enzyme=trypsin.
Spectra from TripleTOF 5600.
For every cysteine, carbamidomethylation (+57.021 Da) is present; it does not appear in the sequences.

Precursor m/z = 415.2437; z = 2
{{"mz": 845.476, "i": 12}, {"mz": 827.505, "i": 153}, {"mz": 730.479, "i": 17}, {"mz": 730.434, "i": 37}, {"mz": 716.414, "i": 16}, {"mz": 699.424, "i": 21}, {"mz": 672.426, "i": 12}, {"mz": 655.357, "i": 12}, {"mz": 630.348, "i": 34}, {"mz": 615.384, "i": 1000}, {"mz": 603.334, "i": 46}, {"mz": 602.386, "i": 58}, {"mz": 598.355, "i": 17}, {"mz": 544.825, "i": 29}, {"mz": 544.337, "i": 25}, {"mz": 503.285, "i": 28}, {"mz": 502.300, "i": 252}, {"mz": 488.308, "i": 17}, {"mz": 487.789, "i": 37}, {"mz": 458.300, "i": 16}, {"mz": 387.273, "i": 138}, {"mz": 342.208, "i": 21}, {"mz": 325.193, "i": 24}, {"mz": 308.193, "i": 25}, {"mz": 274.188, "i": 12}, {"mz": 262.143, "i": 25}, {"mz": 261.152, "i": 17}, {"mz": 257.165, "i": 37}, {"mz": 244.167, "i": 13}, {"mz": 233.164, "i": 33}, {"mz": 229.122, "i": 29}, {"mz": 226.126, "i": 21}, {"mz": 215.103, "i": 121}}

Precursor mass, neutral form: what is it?
It comes to 828.473 Da, via (m/z − 1.00728) × 2.

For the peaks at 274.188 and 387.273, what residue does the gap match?
Observed 113.085, residue mass 113.084, matched to leucine or isoleucine (L/I).

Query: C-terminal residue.
Arginine [R].

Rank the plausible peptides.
{"DVLDIVR": 0.99}

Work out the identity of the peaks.
b2+ 215.103
y2-NH3+ 257.165
y2+ 274.188
y5++ 308.193
y3+ 387.273
y4+ 502.300
y5-NH3+ 598.355
y5+ 615.384

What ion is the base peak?
The peak at m/z 615.384 comes from y5+, that is, the last 5 residues (LDIVR), charge 1+.